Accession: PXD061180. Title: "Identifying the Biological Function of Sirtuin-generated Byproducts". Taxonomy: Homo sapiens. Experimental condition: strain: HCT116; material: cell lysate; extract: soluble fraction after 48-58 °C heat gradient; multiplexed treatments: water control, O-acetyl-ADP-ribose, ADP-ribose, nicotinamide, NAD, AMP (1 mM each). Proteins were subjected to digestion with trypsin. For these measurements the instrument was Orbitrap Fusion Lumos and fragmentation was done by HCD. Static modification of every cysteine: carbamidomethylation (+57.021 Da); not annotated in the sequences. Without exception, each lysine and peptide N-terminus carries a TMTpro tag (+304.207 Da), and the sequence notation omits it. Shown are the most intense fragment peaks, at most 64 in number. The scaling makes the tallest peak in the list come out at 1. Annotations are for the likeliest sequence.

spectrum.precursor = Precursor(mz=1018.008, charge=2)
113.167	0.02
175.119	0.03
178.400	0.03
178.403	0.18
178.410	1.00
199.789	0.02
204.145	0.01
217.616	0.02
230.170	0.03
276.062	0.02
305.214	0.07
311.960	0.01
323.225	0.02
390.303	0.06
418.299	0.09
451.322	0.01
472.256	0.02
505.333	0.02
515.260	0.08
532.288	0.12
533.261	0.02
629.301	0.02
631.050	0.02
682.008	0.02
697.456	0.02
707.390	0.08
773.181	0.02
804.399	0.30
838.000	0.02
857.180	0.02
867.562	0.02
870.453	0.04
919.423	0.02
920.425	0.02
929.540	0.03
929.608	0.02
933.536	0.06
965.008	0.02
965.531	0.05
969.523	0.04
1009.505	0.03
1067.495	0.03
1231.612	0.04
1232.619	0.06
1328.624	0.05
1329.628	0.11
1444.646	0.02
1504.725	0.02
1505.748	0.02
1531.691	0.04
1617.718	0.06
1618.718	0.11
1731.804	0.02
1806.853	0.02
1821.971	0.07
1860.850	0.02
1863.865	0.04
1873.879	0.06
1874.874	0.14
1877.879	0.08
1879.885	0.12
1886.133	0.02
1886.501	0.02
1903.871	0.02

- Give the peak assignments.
  175.119 is y1, 532.288 is y4, 804.399 is y7, 919.423 is y8, 1328.624 is y11, 1617.718 is y14, 418.299 is b1, 505.333 is b2, 707.390 is b4, 870.453 is b5, 969.523 is b6, 1231.612 is b8, 515.260 is y4-NH3, 629.301 is y5-NH3, 390.303 is a1, 1009.505 is p-NH3^2+, 305.214 is tag ion, 920.425 is y8 isotope, 1232.619 is b8 isotope

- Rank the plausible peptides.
  ISSDYVFDGTNPPYR - 99%

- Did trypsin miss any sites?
  Zero.

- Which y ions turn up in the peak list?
  y1, y4, y7, y8, y11 and y14.